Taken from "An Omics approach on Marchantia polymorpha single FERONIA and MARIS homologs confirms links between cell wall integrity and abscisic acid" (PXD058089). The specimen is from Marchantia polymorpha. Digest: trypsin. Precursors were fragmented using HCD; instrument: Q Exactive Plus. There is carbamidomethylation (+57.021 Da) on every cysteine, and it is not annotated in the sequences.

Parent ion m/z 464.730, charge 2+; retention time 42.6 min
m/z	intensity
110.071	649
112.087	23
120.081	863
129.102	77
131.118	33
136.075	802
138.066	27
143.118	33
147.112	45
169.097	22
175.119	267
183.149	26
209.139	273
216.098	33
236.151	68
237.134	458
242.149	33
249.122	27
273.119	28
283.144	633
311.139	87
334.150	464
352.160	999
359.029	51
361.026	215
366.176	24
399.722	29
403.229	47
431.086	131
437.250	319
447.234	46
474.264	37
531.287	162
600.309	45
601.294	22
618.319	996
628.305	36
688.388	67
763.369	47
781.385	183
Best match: FYSGALDR
Confidence: 0.99
Chemical formula: C42H61N11O13
Explained intensity: 51%
Bond coverage: 6 of 7
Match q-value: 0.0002
Measured neutral mass: 927.445 Da
Residues the ladder does not order: L6-D7
Interpreted peaks: 175.119 is y1 +R | 403.229 is y3 +LD | 474.264 is y4 +A | 531.287 is y5 +G | 618.319 is y6 +S | 781.385 is y7 +Y | 311.139 is b2 +FY | 273.119 is y2-NH3 | 600.309 is y6-H2O | 601.294 is y6-NH3 | 763.369 is y7-H2O | 283.144 is a2 | 216.098 is internal SGA | 242.149 is internal GAL | 112.087 is immonium R-NH3 | 120.081 is immonium F | 136.075 is immonium Y